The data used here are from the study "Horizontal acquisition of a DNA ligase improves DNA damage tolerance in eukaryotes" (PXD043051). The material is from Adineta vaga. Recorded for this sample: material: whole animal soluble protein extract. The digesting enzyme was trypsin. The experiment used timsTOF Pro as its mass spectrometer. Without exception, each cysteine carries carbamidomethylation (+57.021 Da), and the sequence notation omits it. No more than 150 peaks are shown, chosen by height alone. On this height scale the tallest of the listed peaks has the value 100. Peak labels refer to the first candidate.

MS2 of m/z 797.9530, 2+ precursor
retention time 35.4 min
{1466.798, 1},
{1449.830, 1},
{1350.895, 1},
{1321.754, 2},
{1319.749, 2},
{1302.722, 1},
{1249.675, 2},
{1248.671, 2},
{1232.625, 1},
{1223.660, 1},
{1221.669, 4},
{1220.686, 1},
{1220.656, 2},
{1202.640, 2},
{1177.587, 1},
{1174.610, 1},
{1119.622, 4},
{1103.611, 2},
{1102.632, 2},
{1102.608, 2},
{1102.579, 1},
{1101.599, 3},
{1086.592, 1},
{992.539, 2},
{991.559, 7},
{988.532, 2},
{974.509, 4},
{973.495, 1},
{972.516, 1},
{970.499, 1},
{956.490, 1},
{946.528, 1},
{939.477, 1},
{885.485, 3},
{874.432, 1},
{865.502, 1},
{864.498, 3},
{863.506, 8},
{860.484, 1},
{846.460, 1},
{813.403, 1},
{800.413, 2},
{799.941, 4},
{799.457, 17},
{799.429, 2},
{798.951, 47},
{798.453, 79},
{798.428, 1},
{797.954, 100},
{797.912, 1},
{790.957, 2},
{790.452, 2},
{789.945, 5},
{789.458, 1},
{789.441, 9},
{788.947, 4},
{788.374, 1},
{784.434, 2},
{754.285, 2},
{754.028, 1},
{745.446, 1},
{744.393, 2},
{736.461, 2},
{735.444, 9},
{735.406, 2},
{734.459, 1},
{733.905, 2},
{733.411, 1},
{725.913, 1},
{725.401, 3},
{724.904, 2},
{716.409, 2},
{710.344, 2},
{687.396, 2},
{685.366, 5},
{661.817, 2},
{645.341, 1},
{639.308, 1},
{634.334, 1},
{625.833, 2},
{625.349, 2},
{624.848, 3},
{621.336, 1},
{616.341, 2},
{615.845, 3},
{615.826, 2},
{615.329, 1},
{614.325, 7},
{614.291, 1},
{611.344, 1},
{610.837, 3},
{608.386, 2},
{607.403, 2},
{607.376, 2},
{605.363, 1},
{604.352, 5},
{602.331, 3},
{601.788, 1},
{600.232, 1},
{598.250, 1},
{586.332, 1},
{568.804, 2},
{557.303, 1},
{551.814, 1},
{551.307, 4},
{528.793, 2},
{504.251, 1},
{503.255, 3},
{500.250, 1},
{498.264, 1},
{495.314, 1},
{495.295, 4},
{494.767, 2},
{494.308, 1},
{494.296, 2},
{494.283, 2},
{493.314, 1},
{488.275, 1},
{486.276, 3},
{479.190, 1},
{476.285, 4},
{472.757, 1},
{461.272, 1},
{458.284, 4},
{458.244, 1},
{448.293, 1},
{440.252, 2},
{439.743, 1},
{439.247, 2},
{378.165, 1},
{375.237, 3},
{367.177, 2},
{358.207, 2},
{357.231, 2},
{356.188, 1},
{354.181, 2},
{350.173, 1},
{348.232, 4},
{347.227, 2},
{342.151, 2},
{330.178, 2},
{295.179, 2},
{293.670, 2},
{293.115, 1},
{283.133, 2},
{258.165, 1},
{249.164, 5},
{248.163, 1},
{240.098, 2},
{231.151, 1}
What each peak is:
  248.16 y2 +TK
  347.23 y3 +V
  494.30 y4 +F
  607.38 y5 +L
  735.44 y6 +Q
  863.51 y7 +Q
  991.56 y8 +Q
  1119.62 y9 +Q
  1220.66 y10 +T
  610.84 y10++
  1319.75 y11 +V
  1466.80 y12 +F
  733.91 y12++
  375.24 b3 +KFV
  476.29 b4 +T
  604.35 b5 +Q
  988.53 b8 +QQQ
  494.77 b8++
  1101.60 b9 +L
  551.31 b9++
  1248.67 b10 +F
  624.85 b10++
  724.90 b12++ +VT
  846.46 y7-NH3
  1102.58 y9-NH3
  1202.64 y10-H2O
  602.33 y10-NH3++
  1302.72 y11-NH3
  725.40 y12-NH3++
  258.17 b2-H2O
  357.23 b3-H2O
  358.21 b3-NH3
  458.28 b4-H2O
  586.33 b5-H2O
  970.50 b8-H2O
  615.83 b10-H2O++
  448.29 a4
  1220.69 a10
  788.95 p-H2O++
  789.44 p-NH3++
  797.95 p++
  551.81 b9++ isotope
  611.34 y10++ isotope
  625.35 b10++ isotope
  789.95 p-NH3++ isotope
  790.45 p-NH3++ 2nd isotope
  790.96 p-NH3++ 3rd isotope
  798.45 p++ isotope
  798.95 p++ 2nd isotope
  799.46 p++ 3rd isotope
  1102.61 b9 isotope
  1103.61 b9 2nd isotope
  1249.68 b10 isotope
Putative IDs:
  KFVTQQQQLFVTK, very high
Modified residues: none; Calculated monoisotopic mass: 1593.8879 Da; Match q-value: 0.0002